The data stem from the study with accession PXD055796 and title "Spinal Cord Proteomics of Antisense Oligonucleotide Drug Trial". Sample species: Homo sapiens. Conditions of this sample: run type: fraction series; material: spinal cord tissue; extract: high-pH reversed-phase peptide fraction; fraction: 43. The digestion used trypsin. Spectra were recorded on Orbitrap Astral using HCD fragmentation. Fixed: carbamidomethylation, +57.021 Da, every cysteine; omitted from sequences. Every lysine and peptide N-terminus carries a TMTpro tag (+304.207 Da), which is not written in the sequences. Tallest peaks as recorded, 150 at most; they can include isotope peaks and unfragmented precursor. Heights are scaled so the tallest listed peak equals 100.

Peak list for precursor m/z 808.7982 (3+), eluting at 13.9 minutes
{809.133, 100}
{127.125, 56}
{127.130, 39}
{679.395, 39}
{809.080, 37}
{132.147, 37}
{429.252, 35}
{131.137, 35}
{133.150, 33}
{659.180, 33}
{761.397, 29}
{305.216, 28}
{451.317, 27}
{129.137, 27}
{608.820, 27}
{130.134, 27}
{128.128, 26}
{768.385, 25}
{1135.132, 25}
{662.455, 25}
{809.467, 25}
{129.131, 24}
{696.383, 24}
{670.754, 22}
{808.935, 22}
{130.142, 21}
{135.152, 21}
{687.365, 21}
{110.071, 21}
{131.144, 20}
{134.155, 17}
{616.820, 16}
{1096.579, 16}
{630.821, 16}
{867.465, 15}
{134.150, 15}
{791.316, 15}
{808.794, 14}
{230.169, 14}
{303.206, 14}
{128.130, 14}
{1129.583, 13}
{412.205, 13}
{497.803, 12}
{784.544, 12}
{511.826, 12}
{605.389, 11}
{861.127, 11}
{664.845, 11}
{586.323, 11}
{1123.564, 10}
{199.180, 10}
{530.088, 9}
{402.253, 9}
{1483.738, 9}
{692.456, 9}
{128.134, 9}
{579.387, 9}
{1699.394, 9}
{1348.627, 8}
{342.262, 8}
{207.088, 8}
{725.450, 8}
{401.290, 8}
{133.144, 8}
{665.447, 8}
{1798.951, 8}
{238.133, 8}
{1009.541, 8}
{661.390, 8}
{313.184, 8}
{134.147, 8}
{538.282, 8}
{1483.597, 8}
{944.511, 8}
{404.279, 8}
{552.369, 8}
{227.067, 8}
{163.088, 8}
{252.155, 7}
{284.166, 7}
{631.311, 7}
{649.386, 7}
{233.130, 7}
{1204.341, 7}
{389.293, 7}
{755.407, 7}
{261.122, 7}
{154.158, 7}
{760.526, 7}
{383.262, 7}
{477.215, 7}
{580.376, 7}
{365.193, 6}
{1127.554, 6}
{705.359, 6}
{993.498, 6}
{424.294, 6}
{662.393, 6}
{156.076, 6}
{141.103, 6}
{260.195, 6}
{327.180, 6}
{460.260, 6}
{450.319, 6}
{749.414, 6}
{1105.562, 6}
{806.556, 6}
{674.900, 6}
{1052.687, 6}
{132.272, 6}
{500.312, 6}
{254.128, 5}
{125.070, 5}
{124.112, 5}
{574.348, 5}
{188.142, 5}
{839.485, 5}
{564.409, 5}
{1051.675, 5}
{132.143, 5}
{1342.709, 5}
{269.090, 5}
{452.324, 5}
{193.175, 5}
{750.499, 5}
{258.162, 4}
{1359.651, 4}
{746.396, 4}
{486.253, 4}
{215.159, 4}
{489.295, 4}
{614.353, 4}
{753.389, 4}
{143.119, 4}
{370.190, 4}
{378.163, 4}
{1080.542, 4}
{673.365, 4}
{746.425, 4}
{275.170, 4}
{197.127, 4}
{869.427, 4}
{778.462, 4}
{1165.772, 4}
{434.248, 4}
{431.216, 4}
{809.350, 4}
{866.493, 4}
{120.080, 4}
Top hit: FNSDQLNHLFVLIQK
Match probability: 0.98
Share of listed intensity explained: 35% | Cleavages seen: 8 of 14 | Protein: Ubiquitin carboxyl-terminal hydrolase 24 (USP24, Q9UPU5)
Ions assigned: {"110.071": "immonium H", "120.080": "immonium F", "127.125": "reporter ion", "127.130": "reporter ion", "128.128": "reporter ion", "128.130": "reporter ion", "128.134": "reporter ion", "129.131": "reporter ion", "129.137": "reporter ion", "130.134": "reporter ion", "130.142": "reporter ion", "131.137": "reporter ion", "131.144": "reporter ion", "132.143": "reporter ion", "132.147": "reporter ion", "133.144": "reporter ion", "133.150": "reporter ion", "134.147": "reporter ion", "134.150": "reporter ion", "134.155": "reporter ion", "135.152": "reporter ion", "305.216": "whole tag", "424.294": "a1", "451.317": "y1", "452.324": "y1 M+1", "579.387": "y2", "630.821": "b8^2+", "687.365": "b9^2+", "692.456": "y3", "768.385": "b4", "1009.541": "b6", "1051.675": "y6", "1052.687": "y6 M+1", "1105.562": "b7-H2O", "1123.564": "b7"}